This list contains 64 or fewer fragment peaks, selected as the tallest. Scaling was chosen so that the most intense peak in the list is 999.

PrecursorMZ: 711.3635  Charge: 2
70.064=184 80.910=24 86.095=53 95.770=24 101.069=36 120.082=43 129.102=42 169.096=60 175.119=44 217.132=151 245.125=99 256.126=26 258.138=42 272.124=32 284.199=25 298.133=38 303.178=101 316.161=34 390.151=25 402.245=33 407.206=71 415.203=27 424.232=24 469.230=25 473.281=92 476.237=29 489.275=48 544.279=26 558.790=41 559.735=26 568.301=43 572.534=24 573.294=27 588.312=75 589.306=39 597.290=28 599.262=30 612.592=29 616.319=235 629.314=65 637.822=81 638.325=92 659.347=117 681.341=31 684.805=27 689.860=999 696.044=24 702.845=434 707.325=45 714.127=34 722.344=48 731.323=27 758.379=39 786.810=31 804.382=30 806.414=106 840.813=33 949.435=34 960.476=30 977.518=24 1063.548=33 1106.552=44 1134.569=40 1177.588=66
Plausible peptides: {"FPAEK(carb)FADAVGAR": "90%"}
Modifications: carbamylation on K5 | Elemental formula: C64H96N18O19 | Theoretical neutral mass: 1420.7099 Da | Backbone bonds with an ion: 11 of 12 | Organism: Haloferax mediterranei | Precursor neutral mass: 1420.712 Da | Residues the ladder does not order: G11-A12
Labelled peaks: y1 = 175.119, y3 = 303.178, y4 = 402.245, y5 = 473.281, y6 = 588.312, y7 = 659.347, y8 = 806.414, y9 = 977.518, y10 = 1106.552, y11 = 1177.588, y11++ = 589.306, y12++ = 637.822, b2 = 245.125, b3 = 316.161, b5 = 616.319, b8 = 949.435, y9-NH3 = 960.476, y12-NH3++ = 629.314, a2 = 217.132, precursor-NH3++ = 702.845, PA internal = 169.096, P immonium = 70.064, F immonium = 120.082, y12++ iso1 = 638.325

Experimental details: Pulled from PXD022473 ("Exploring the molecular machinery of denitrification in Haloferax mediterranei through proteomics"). The sample analysed here came from Haloferax mediterranei ATCC 33500. Recorded for this sample: strain: R-4 (ATCC 33500); material: membrane fraction (detergent micelles); genotype: wild type; treatment: anaerobic with 50 mM nitrate (denitrifying); time: 6 days anaerobic incubation; medium: 20% salt water with 0.5% yeast extract; extract: Triton X-100 solubilised membrane proteins; method: reversed-phase peptide LC, positive ESI QTOF, Auto MS/MS. The digesting enzyme was trypsin. How were the ions fragmented? By CID.